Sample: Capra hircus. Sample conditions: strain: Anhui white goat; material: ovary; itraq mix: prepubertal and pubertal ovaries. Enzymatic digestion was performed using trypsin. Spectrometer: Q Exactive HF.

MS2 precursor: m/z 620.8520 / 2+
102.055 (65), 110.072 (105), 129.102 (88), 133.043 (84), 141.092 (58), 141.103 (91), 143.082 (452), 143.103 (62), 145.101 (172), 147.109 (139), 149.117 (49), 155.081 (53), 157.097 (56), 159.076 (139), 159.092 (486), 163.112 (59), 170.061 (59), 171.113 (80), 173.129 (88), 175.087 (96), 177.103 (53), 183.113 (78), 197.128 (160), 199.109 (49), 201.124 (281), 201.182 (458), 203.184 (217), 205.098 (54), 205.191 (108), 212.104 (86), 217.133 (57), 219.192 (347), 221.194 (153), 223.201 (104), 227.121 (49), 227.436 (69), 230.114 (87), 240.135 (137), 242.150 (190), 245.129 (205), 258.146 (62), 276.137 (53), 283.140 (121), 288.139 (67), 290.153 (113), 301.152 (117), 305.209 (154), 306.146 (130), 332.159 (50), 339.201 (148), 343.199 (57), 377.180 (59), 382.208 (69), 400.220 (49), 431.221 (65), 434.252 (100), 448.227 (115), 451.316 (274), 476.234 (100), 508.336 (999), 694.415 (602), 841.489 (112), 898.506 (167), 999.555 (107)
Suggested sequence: AAVTGFWGK(itraq8), 0.99
Formula: C52[13C]7H89N14[15N]O14
Precursor mass error: -1.9 ppm
Share of listed intensity explained: 42%
Cleavages seen: 7 of 8
Neutral mass: 1239.689 Da
Marked peaks: 143.08 b2; 159.09 immonium W; 240.14 internal VTG-H2O; 242.15 b3; 258.15 internal VTG; 306.15 internal TGF; 343.20 b4; 382.21 b5-H2O; 400.22 b5; 451.32 y1; 508.34 y2; 694.42 y3; 841.49 y4; 898.51 y5; 999.56 y6